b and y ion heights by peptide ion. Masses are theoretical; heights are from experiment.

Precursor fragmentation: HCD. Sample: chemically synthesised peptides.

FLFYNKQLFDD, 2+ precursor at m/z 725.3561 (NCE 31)
- 261.1598  100 [b(2)]
- 249.0717  41 [y(2)]
- 1042.4840  36 [y(8)]
- 941.4880  27 [b(7)]
- 1189.5524  24 [y(9)]
- 408.2282  20 [b(3)]
- 879.4207  19 [y(7)]
- 396.1401  15 [y(3)]
- 765.3777  14 [y(6)]
- 1054.5720  10 [b(8)]
- 134.0448  8 [y(1)]

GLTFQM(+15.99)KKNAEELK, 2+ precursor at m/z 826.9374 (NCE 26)
- 753.8847  100 [b(13)++]
- 741.8847  83 [y(12)++]
- 260.1969  67 [y(2)]
- 691.3608  67 [y(11)++]
- 272.1605  50 [b(3)]
- 697.3427  50 [b(12)++]
- 703.3621  50 [y(6)]
- 389.2395  33 [y(3)]
- 831.4570  33 [y(7)]
- 959.5520  33 [y(8)]
- 147.1128  17 [y(1)]
- 1106.5874  17 [y(9)]
- 1264.6354  17 [b(11)]
- 1393.6780  17 [b(12)]

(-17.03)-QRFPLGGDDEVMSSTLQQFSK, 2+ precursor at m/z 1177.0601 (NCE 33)
- 234.1448  100 [y(2)]
- 381.2133  94 [y(3)]
- 969.4424  73 [b(9)]
- 854.4155  66 [b(8)]
- 509.2718  64 [y(4)]
- 1197.5535  64 [b(11)]
- 1098.4851  52 [b(10)]
- 637.3304  44 [y(5)]
- 1328.5940  40 [b(12)]
- 268.1404  39 [b(2)]
- 147.1128  36 [y(1)]
- 625.3456  34 [b(5)]
- 415.2088  26 [b(3)]
- 1716.7898  26 [b(16)]
- 599.2804  24 [b(11)++]
- 1844.8484  24 [b(17)]
- 1025.5262  23 [y(9)]
- 1603.7057  23 [b(15)]
- 750.4145  22 [y(6)]
- 708.3167  20 [b(13)++]
- 1415.6260  19 [b(13)]
- 1156.5667  18 [y(10)]
- 1502.6580  16 [b(14)]
- 664.8006  13 [b(12)++]
- 851.4622  13 [y(7)]
- 938.4942  13 [y(8)]
- 682.3671  11 [b(6)]
- 1384.6777  10 [y(12)]
- 549.7462  9 [b(10)++]
- 1972.9069  9 [b(18)]
- 1499.7046  8 [y(13)]
- 1255.6351  7 [y(11)]
- 739.3886  5 [b(7)]
- 986.9571  5 [b(18)++]
- 1671.7531  4 [y(15)]
- 1060.4913  3 [b(19)++]
- 512.2616  2 [b(4)]

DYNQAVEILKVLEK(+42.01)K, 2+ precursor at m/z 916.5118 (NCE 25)
- 1141.7191  100 [y(9)]
- 858.9984  83 [y(14)++]
- 1240.7875  76 [y(10)]
- 777.4667  70 [y(13)++]
- 317.2183  65 [y(2)]
- 1311.8246  60 [y(11)]
- 592.2361  57 [b(5)]
- 786.5084  42 [y(6)]
- 899.5924  42 [y(7)]
- 1515.8053  37 [b(13)]
- 1012.6765  36 [y(8)]
- 521.1990  32 [b(4)]
- 559.3450  32 [y(4)]
- 691.3046  32 [b(6)]
- 933.4312  32 [b(8)]
- 1273.6787  28 [b(11)]
- 658.4134  27 [y(5)]
- 720.4453  27 [y(12)++]
- 446.2609  26 [y(3)]
- 1046.5153  26 [b(9)]
- 1386.7627  24 [b(12)]
- 820.3472  21 [b(7)]
- 843.4590  19 [b(14)++]
- 279.0975  13 [b(2)]
- 147.1128  12 [y(1)]
- 1439.8832  9 [y(12)]
- 1685.9109  8 [b(14)]
- 393.1405  5 [b(3)]
- 656.4160  3 [y(11)++]

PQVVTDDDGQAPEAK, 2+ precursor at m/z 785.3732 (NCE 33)
- 226.1186  100 [b(2)]
- 444.2453  60 [y(4)]
- 325.1870  58 [b(3)]
- 1146.4910  30 [y(11)]
- 1245.5593  24 [y(12)]
- 515.2824  19 [y(5)]
- 1344.6278  17 [y(13)]
- 218.1499  16 [y(2)]
- 700.3624  14 [y(7)]
- 424.2554  12 [b(4)]
- 1045.4432  11 [y(10)]
- 930.4163  8 [y(9)]
- 815.3893  7 [y(8)]
- 147.1128  6 [y(1)]
- 347.1925  3 [y(3)]
- 1126.5011  3 [b(11)]
- 640.3301  2 [b(6)]
- 755.3570  2 [b(7)]
- 525.3031  1 [b(5)]
- 643.3409  1 [y(6)]
- 870.3840  1 [b(8)]
- 927.4054  1 [b(9)]